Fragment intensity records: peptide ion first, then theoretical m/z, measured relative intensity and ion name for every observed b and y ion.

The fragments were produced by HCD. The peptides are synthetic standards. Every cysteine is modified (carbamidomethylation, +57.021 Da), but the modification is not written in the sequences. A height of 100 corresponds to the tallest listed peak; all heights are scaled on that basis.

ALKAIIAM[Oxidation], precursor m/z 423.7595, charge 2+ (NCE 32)
166.053 100 y1
185.128 13 b2
237.090 48 y2
313.223 17 b3
350.174 4 y3
384.261 33 b4
497.345 32 b5
610.429 10 b6
662.391 10 y6
681.466 4 b7

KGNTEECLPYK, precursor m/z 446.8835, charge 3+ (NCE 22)
147.113 9 y1
204.118 11 y3++
260.660 3 y4++
265.632 5 b5++
300.167 5 b3
310.176 8 y2
330.153 5 b6++
340.675 10 y5++
401.214 23 b4
405.197 4 y6++
407.229 100 y3
410.169 6 b7++
520.313 23 y4
530.257 27 b5
659.299 19 b6
680.344 43 y5
809.386 46 y6
819.330 26 b7
932.414 6 b8

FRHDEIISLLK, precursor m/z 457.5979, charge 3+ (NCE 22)
147.113 28 y1
221.121 8 b3++
260.197 12 y2
278.635 44 b4++
287.202 12 y5++
343.156 100 b5++
343.744 4 y6++
373.281 8 y3
399.698 64 b6++
441.236 12 b3
456.240 28 b7++
460.313 72 y4
499.756 32 b8++
534.308 4 y9++
573.397 84 y5
612.840 8 b10++
685.305 40 b5
686.481 32 y6
798.389 28 b6
815.524 16 y7
1111.589 8 b9

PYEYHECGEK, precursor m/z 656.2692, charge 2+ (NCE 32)
147.113 19 y1
261.123 56 b2
276.155 4 y2
333.177 11 y3
380.158 5 y6++
390.166 51 b3
461.690 13 y7++
493.208 39 y4
518.695 2 b8++
526.211 11 y8++
553.229 10 b4
583.216 4 b9++
607.743 58 y9++
622.250 43 y5
690.288 11 b5
759.309 65 y6
819.331 11 b6
922.372 76 y7
979.361 4 b7
1036.383 5 b8
1051.415 100 y8
1165.426 13 b9
1214.478 63 y9

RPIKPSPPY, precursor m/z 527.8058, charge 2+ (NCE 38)
182.081 4 y1
254.161 4 b2
279.134 69 y2
296.700 45 b5++
340.216 6 b6++
367.245 17 b3
376.187 100 y3
388.742 19 b7++
437.269 5 b8++
463.219 2 y4
495.340 22 b4
560.271 2 y5
592.393 19 b5
679.425 22 b6
688.366 2 y6
776.478 5 b7
898.503 2 y8

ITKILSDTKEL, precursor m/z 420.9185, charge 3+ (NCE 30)
132.102 30 y1
215.139 25 b2
261.145 7 y2
343.234 96 b3
389.239 39 y3
456.318 61 b4
490.287 60 y4
523.808 47 y9++
565.327 24 b10++
574.332 100 y10++
605.314 31 y5
692.346 87 y6
805.430 80 y7
918.514 91 y8

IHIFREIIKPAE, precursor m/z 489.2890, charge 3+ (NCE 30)
148.060 32 y1
219.098 4 y2
251.150 45 b2
316.150 46 y3
334.206 3 b5++
364.234 6 b3
398.727 6 b6++
444.245 7 y4
455.269 7 b7++
478.282 3 y8++
511.811 3 b8++
551.816 21 y9++
557.329 3 y5
608.358 100 y10++
676.888 17 y11++
909.531 6 b7